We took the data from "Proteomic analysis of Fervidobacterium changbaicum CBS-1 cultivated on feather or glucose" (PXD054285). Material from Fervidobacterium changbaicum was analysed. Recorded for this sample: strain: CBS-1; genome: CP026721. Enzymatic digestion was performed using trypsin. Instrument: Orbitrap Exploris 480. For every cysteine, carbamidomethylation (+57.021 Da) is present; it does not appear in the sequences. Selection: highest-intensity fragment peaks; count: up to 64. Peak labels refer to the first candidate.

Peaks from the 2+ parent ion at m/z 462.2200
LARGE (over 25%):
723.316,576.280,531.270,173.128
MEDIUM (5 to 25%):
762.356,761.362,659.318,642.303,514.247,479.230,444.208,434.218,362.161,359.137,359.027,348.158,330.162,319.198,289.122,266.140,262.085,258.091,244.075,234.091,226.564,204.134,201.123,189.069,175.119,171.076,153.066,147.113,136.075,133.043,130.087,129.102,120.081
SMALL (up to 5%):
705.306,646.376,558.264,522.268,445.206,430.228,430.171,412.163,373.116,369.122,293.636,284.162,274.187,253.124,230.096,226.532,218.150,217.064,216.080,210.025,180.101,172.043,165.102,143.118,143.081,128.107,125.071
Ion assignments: y1 147.113, y2 218.150, y3 319.198, y4 479.230, y5 576.280, y6 723.316, y6++ 362.161, b2 201.123, b3 348.158, y1-H2O 129.102, y1-NH3 130.087, y5-H2O 558.264, y6-CH4SO 659.318, y6-H2O 705.306, y6-CH4SO++ 330.162, b3-CH4SO 284.162, a2 173.128, PCT internal 359.137, imm C(cam) 133.043
Match: SIM[+15.9949]PCTAK, 99%
Mods: oxidation on M3 | Calculated mass: 922.4252 Da | Matched intensity: 52% | Precursor neutral mass: 922.425 Da | Peptide ends: one end was not made by the enzyme